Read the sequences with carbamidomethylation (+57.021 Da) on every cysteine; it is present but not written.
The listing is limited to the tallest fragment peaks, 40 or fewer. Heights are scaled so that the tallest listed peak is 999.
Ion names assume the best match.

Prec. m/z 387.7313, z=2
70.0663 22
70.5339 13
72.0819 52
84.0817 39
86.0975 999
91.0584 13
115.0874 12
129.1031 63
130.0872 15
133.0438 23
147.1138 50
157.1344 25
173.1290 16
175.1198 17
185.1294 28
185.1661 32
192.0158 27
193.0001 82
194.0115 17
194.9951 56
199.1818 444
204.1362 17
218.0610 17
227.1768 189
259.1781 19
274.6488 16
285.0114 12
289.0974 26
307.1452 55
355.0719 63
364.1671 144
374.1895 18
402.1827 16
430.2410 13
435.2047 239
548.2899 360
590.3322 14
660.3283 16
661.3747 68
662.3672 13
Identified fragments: 147.11 (y(1)), 307.15 (y(2)), 364.17 (y(3)), 435.20 (y(4)), 548.29 (y(5)), 274.65 (y(5)++), 661.37 (y(6)), 227.18 (b(2)), 129.10 (y(1)-H2O), 130.09 (y(1)-NH3), 199.18 (a(2)), 157.13 (internal IA-CO), 185.13 (internal IA), 218.06 (internal GC), 289.10 (internal AGC), 402.18 (internal IAGC), 84.08 (Imm-K-NH3), 86.10 (Imm-L/I), 133.04 (Imm-C(cam))
Hits:
  LLIAGCK, 99%
Chemical formula: C34H63N9O9S
Error: +1.4 ppm
Share of listed intensity explained: 84%
Bonds covered: 6 of 6
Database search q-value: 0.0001
Precursor neutral mass: 773.448 Da
Order taken from the database: none

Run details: Proteolysis: trypsin. The data come from Q Exactive.